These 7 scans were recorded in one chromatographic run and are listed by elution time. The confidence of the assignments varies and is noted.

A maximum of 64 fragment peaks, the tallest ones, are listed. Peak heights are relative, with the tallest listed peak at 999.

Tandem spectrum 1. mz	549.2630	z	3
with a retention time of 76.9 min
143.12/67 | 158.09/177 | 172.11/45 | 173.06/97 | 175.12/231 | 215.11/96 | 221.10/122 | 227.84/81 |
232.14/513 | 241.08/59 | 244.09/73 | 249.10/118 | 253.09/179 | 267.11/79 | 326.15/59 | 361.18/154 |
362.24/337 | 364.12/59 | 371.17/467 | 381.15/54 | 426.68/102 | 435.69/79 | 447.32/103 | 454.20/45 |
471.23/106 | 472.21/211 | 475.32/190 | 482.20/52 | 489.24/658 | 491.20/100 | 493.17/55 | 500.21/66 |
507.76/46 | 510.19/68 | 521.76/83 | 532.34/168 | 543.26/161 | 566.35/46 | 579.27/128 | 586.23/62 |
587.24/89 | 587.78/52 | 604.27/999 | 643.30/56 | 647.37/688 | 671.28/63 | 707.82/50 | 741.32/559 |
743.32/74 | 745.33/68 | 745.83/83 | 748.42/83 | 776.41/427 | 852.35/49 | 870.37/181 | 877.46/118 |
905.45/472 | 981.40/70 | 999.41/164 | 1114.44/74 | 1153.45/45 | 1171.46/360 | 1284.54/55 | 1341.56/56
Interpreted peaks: 175.12 y(1)+ +R, 232.14 y(2)+ +G, 361.18 y(3)+ +E, 489.24 y(4)+ +Q, 604.27 y(5)+ +D, 741.32 y(6)+ +H, 371.17 y(6)++, 870.37 y(7)+ +E, 435.69 y(7)++, 999.41 y(8)+ +E, 500.21 y(8)++, 1114.44 y(9)+ +D, 1171.46 y(10)+ +G, 586.23 y(10)++, 1284.54 y(11)+ +I, 362.24 b(1)+ +[TMTpro]-G, 475.32 b(2)+ +I, 532.34 b(3)+ +G, 647.37 b(4)+ +D, 776.41 b(5)+ +E, 905.45 b(6)+ +E, 521.76 b(7)++ +H, 579.27 b(8)++ +D, 643.30 b(9)++ +Q, 707.82 b(10)++ +E, 158.09 y(1)-NH3+, 215.11 y(2)-NH3+, 471.23 y(4)-H2O+, 472.21 y(4)-NH3+, 587.24 y(5)-NH3+, 852.35 y(7)-H2O+, 426.68 y(7)-H2O++, 981.40 y(8)-H2O+, 491.20 y(8)-H2O++, 1153.45 y(10)-H2O+, 447.32 a(2)+, 748.42 a(5)+, 877.46 a(6)+, 543.26 prec-H2O+++, 173.06 GD internal, 244.09 DQ internal, 249.10 EH-H2O internal, 253.09 HD internal, 267.11 EH internal, 381.15 HDQ internal, 510.19 EHDQ internal
Best hit: [TMTpro]-GIGDEEHDQEGR
Posterior probability: 99%
Runners-up: -
Molecular formula: C60[13C]7H105N19[15N]2O27
Monoisotopic mass: 1644.7664 Da
Share of listed intensity explained: 89%
Source protein: DNA repair nuclease/redox regulator APEX1 (APEX1, P27695)
Position in protein: 145-156
Measured neutral mass: 1644.767 Da

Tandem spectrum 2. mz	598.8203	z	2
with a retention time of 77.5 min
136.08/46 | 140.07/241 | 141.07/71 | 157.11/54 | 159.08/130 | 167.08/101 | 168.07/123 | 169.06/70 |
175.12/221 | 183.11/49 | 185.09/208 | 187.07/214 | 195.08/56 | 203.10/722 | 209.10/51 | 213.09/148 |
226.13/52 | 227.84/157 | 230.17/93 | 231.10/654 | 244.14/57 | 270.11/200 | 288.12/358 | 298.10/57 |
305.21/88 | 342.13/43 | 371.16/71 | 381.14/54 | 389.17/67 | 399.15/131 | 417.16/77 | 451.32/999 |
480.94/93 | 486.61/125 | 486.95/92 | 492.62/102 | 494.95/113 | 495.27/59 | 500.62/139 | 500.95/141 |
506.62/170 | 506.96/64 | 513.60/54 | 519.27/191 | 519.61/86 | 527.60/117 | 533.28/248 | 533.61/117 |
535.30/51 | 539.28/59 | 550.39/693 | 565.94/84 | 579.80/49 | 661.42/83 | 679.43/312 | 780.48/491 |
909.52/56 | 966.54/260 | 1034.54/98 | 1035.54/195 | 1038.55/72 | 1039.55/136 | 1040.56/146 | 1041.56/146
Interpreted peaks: 451.32 y(1)+ +K[TMTpro], 550.39 y(2)+ +V, 679.43 y(3)+ +E, 780.48 y(4)+ +T, 909.52 y(5)+ +E, 966.54 y(6)+ +G, 231.10 b(2)+ +TE, 288.12 b(3)+ +G, 417.16 b(4)+ +E, 661.42 y(3)-H2O+, 539.28 y(7)-H2O++, 213.09 b(2)-H2O+, 270.11 b(3)-H2O+, 399.15 b(4)-H2O+, 203.10 a(2)+, 389.17 a(4)+, 159.08 EG-CO internal, 169.06 EG-H2O internal, 187.07 EG internal, 305.21 intact tag
Best hit: TEGETEVK[TMTpro]
Posterior probability: 99%
Runners-up: -
Molecular formula: C44[13C]7H86N10[15N]2O20
Monoisotopic mass: 1195.6257 Da
Share of listed intensity explained: 55%
Source protein: Spermatid perinuclear RNA-binding protein (STRBP, Q96SI9)
Position in protein: 58-65
Measured neutral mass: 1195.626 Da

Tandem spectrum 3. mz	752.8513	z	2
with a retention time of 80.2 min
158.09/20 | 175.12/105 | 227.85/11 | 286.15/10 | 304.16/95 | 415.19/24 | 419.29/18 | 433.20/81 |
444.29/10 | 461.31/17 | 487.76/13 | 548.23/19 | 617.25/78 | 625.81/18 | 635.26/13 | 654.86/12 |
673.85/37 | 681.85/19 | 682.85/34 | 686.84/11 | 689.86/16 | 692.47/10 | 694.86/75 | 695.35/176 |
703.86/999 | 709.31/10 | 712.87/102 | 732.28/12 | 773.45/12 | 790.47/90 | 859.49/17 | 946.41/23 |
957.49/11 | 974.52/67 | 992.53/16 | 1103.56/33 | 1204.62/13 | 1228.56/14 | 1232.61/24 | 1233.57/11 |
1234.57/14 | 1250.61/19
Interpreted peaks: 175.12 y(1)+ +R, 304.16 y(2)+ +E, 433.20 y(3)+ +E, 548.23 y(4)+ +D, 461.31 b(1)+ +[TMTpro]-R, 790.47 b(4)+ +TLD, 158.09 y(1)-NH3+, 286.15 y(2)-H2O+, 415.19 y(3)-H2O+, 617.25 y(5)-H3PO4+, 732.28 y(6)-H3PO4+, 946.41 y(8)-H3PO4+, 773.45 b(4)-NH3+, 859.49 b(5)-H3PO4+, 974.52 b(6)-H3PO4+, 487.76 b(6)-H3PO4++, 1103.56 b(7)-H3PO4+, 1232.61 b(8)-H3PO4+, 703.86 prec-H3PO4++
Best hit: [TMTpro]-RTLDS[Phospho]DEER
Posterior probability: 99%
Runners-up: -
Molecular formula: C51[13C]7H99N16[15N]2O26P
Monoisotopic mass: 1503.6891 Da
Share of listed intensity explained: 72%
Source protein: HIRA-interacting protein 3 (HIRIP3, Q9BW71)
Position in protein: 526-534
Measured neutral mass: 1503.688 Da

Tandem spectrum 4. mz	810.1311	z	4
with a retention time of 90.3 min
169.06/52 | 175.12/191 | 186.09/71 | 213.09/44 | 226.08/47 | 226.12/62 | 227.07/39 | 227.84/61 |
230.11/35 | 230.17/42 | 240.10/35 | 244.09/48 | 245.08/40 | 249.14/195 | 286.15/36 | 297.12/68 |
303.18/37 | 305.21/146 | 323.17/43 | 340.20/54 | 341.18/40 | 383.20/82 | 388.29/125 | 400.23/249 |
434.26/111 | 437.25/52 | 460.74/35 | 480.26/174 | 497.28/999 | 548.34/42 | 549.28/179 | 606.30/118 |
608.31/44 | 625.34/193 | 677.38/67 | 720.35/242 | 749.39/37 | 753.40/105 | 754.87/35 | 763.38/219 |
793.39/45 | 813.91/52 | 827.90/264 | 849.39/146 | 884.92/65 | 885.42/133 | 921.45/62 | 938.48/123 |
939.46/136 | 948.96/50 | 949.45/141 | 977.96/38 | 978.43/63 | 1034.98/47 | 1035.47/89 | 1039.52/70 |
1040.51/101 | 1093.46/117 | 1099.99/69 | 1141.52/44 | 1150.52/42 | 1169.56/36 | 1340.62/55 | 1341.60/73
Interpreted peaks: 175.12 y(1)+ +R, 303.18 y(2)+ +Q, 400.23 y(3)+ +P, 497.28 y(4)+ +P, 249.14 y(4)++, 625.34 y(5)+ +Q, 753.40 y(6)+ +Q, 938.48 y(8)+ +QG, 1039.52 y(9)+ +T, 1340.62 y(12)+ +GDE, 434.26 b(1)+ +[TMTpro]-E, 549.28 b(2)+ +D, 606.30 b(3)+ +G, 720.35 b(4)+ +N, 849.39 b(5)+ +E, 978.43 b(6)+ +E, 1093.46 b(7)+ +D, 763.38 b(8)++ +K[TMTpro], 827.90 b(9)++ +E, 885.42 b(10)++ +N[Deamidated], 949.45 b(11)++ +Q, 977.96 b(12)++ +G, 1035.47 b(13)++ +D, 1099.99 b(14)++ +E, 1150.52 b(15)++ +T, 286.15 y(2)-NH3+, 383.20 y(3)-NH3+, 480.26 y(4)-NH3+, 608.31 y(5)-NH3+, 793.39 y(7)-NH3+, 921.45 y(8)-NH3+, 754.87 b(8)-NH3++, 1141.52 b(15)-H2O++, 186.09 QG internal, 226.08 NE-H2O internal, 226.12 QP internal, 227.07 ED-H2O internal, 230.11 TQ internal, 244.09 NE internal, 245.08 ED internal, 323.17 QPP internal, 548.34 DK[TMTpro] internal, 677.38 EDK[TMTpro] internal, 305.21 intact tag
Best hit: [TMTpro]-EDGNEEDK[TMTpro]EN[Deamidated]QGDETQGQQPPQR
Posterior probability: 75%
Runners-up: [TMTpro]-EDGNEEDK[TMTpro]ENQ[Deamidated]GDETQGQQPPQR, 20%
The doubt is over which residue is modified.
Source protein: Y-box-binding protein 1 (YBX1, P67809)
Position in protein: 257-279
Measured neutral mass: 3236.495 Da

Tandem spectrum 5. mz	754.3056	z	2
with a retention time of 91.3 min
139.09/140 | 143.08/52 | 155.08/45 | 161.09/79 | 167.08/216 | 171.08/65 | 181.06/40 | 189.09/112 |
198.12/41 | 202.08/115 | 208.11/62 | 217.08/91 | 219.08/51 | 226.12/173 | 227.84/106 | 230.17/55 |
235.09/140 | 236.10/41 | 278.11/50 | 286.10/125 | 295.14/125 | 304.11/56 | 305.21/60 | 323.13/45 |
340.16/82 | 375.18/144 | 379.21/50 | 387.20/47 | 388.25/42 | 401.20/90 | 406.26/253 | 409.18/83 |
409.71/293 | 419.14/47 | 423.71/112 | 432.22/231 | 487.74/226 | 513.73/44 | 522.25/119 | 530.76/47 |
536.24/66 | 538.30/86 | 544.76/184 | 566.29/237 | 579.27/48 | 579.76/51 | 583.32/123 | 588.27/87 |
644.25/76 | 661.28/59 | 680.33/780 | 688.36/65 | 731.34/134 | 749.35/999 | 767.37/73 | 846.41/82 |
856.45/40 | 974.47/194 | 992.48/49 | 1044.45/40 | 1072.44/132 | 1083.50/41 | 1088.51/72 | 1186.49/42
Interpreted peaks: 235.09 y(2)+ +TD, 661.28 y(6)+, 406.26 b(1)+ +[TMTpro]-T, 566.29 b(2)+ +C[Carbamidomethyl], 680.33 b(3)+ +N, 1072.44 b(6)+ +S[Phospho]PQ, 1186.49 b(7)+ +N, 217.08 y(2)-H2O+, 304.11 y(3)-H2O+, 419.14 y(4)-NH3+, 644.25 y(6)-NH3+, 749.35 b(4)-H3PO4+, 846.41 b(5)-H3PO4+, 974.47 b(6)-H3PO4+, 1088.51 b(7)-H3PO4+, 538.30 a(2)+, 1044.45 a(6)+, 161.09 ST-CO internal, 171.08 ST-H2O internal, 189.09 ST internal, 198.12 PQ-CO internal, 202.08 NS internal, 226.12 PQ internal, 340.16 PQN internal, 305.21 intact tag
Best hit: [TMTpro]-TC[Carbamidomethyl]NS[Phospho]PQNSTD
Posterior probability: 99%
Runners-up: -
Molecular formula: C49[13C]7H92N15[15N]2O27PS
Monoisotopic mass: 1506.5982 Da
Share of listed intensity explained: 53%
Source protein: Ubiquitin carboxyl-terminal hydrolase 10 (USP10, Q14694)
Position in protein: 208-217
Measured neutral mass: 1506.597 Da

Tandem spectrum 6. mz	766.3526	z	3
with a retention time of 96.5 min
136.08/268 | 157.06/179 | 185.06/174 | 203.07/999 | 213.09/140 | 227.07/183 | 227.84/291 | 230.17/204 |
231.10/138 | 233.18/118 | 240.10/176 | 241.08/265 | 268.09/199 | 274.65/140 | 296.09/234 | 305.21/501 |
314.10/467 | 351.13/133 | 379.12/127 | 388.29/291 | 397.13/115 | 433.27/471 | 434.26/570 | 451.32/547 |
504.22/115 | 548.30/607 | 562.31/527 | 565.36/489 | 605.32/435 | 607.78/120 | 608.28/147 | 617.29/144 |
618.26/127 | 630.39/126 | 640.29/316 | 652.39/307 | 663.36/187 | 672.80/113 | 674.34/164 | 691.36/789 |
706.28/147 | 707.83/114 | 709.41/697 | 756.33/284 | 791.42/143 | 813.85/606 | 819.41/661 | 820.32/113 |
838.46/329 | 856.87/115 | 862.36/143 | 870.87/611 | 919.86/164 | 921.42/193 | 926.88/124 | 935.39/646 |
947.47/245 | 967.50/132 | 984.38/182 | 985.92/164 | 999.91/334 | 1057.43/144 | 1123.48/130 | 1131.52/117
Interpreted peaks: 451.32 y(1)+ +K[TMTpro], 565.36 y(2)+ +N, 652.39 y(3)+ +S, 709.41 y(4)+ +G, 838.46 y(5)+ +E, 967.50 y(6)+ +E, 434.26 b(1)+ +[TMTpro]-E, 562.31 b(2)+ +Q, 691.36 b(3)+ +E, 819.41 b(4)+ +Q, 947.47 b(5)+ +Q, 1131.52 b(7)-H3PO4+, 663.36 a(3)+, 791.42 a(4)+, 305.21 intact tag
Best hit: [TMTpro]-EQEQQS[Phospho]DTEEGSNK[TMTpro]
Posterior probability: 80%
Runners-up: [TMTpro]-EQEQQSDT[Phospho]EEGSNK[TMTpro], 20%
The doubt is over which residue is modified.
Source protein: Protein phosphatase 1 regulatory subunit 12A (PPP1R12A, O14974)
Position in protein: 866-879
Measured neutral mass: 2296.036 Da

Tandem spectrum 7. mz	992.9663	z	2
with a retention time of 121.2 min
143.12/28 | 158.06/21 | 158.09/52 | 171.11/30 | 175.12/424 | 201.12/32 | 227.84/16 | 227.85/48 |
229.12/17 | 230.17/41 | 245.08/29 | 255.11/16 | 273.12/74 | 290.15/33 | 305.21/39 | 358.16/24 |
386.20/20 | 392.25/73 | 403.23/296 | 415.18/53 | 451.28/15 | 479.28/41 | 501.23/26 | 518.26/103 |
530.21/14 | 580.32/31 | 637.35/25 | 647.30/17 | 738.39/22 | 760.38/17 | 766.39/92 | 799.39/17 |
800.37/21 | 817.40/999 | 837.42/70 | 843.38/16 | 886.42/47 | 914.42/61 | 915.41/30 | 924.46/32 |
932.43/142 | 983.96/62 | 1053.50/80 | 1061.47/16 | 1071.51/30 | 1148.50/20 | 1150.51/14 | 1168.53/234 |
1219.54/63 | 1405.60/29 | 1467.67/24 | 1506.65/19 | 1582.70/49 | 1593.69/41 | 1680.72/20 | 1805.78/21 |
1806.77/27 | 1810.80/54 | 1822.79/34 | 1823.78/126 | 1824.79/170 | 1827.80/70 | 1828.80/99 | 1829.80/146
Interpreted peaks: 175.12 y(1)+ +R, 290.15 y(2)+ +D, 403.23 y(3)+ +I, 518.26 y(4)+ +D, 647.30 y(5)+ +E, 760.38 y(6)+ +L, 817.40 y(7)+ +G, 932.43 y(8)+ +N[Deamidated], 1061.47 y(9)+ +E, 1148.50 y(10)+ +S, 1219.54 y(11)+ +A, 1405.60 y(13)+ +GE, 1506.65 y(14)+ +T, 1593.69 y(15)+ +S, 392.25 b(1)+ +[TMTpro]-S, 479.28 b(2)+ +S, 580.32 b(3)+ +T, 637.35 b(4)+ +G, 766.39 b(5)+ +E, 837.42 b(6)+ +A, 924.46 b(7)+ +S, 1053.50 b(8)+ +E, 1168.53 b(9)+ +N[Deamidated], 1467.67 b(12)+ +GLE, 1582.70 b(13)+ +D, 1810.80 b(15)+ +ID, 158.09 y(1)-NH3+, 273.12 y(2)-NH3+, 386.20 y(3)-NH3+, 501.23 y(4)-NH3+, 799.39 y(7)-H2O+, 800.37 y(7)-NH3+, 914.42 y(8)-H2O+, 915.41 y(8)-NH3+, 1150.51 b(9)-H2O+, 451.28 a(2)+, 738.39 a(5)+, 983.96 prec-H2O++, 143.12 GL-CO internal, 171.11 GL internal, 201.12 DI-CO internal, 229.12 DI internal, 245.08 EN[Deamidated] internal, 358.16 LED internal, 415.18 EN[Deamidated]GL internal, 305.21 intact tag
Best hit: [TMTpro]-SSTGEASEN[Deamidated]GLEDIDR
Posterior probability: 99%
Runners-up: -
Molecular formula: C73[13C]7H130N20[15N]2O36
Monoisotopic mass: 1983.9194 Da
Share of listed intensity explained: 79%
Source protein: Ribosome quality control complex subunit TCF25 (TCF25, Q9BQ70)
Position in protein: 137-152
Measured neutral mass: 1983.918 Da

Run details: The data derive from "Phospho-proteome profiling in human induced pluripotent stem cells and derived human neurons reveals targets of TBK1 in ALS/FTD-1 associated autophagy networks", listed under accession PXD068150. The biological source of the sample is Homo sapiens. Protease: trypsin. Fragmentation mode: HCD.